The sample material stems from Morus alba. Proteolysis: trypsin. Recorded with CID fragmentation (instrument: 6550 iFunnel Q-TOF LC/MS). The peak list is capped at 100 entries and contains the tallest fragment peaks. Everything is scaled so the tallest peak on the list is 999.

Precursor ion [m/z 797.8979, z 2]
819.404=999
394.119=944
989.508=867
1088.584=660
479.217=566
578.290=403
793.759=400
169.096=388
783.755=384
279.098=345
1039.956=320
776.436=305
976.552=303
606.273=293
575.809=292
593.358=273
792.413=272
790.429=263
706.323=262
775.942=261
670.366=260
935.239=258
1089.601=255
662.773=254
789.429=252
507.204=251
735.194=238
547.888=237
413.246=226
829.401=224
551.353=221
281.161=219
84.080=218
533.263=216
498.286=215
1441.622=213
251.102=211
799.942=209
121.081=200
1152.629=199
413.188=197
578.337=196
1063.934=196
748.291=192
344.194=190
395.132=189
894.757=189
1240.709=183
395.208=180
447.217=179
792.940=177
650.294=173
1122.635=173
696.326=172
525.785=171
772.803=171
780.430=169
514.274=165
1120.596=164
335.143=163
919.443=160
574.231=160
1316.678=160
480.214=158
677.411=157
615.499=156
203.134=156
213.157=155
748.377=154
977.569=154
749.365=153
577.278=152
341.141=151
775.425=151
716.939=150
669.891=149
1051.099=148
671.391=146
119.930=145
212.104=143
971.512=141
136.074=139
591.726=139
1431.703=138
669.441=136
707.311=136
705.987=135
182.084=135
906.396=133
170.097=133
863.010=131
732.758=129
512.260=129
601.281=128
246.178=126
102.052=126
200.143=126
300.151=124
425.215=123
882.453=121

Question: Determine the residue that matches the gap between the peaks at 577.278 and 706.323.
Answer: They sit 129.045 apart, and that matches glutamate (E) (residue mass 129.043).

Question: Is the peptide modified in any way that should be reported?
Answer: Modifications to report: none.

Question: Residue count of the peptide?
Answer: Peptide length = 14 residues.

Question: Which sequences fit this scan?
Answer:
#1 YDDIVGILETDDVK, 99%

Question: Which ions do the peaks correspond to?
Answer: 819.404 is y7 | 394.119 is b3 | 989.508 is y9 | 1088.584 is y10 | 279.098 is b2 | 606.273 is b5 | 706.323 is y6 | 507.204 is b4 | 84.080 is immonium K-17 | 251.102 is a2 | 1316.678 is y12 | 577.278 is y5 | 971.512 is y9-18 | 136.074 is immonium Y | 1431.703 is y13 | 246.178 is y2

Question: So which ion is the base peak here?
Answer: The ion y7 gives the peak at m/z 819.404; it corresponds to the last 7 residues (LETDDVK), charge 1+.

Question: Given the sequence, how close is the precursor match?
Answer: The deviation from the calculated m/z of 797.8960 is +2.4 ppm.